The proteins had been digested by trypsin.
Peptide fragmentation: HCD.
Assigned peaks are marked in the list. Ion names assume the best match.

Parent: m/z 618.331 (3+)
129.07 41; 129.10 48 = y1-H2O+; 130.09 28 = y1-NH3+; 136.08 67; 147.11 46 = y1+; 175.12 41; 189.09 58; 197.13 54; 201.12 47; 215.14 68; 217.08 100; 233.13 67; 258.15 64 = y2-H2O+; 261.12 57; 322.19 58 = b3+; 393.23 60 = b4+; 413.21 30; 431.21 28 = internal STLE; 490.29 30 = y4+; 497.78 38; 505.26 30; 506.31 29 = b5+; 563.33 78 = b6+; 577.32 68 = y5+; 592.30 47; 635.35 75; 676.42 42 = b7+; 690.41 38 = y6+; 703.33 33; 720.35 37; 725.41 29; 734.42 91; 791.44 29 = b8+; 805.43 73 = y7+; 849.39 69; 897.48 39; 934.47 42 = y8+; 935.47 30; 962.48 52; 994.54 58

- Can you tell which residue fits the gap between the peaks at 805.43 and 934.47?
  A residue mass of 129.04, that of glutamate (E), matches the observed gap of 129.04.

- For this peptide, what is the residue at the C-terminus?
  Lysine, i.e. K.

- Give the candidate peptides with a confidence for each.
  AIHALGLDQEDLSTLEK
How sure: 99%
Other candidates: n/a
Another precursor seems to contribute: EIPYVYIPSR, 2+, precursor 618.84. Ions: y1+ 175.12, y5+ 635.35, y6+ 734.42, y7+ 897.48, y8+ 994.54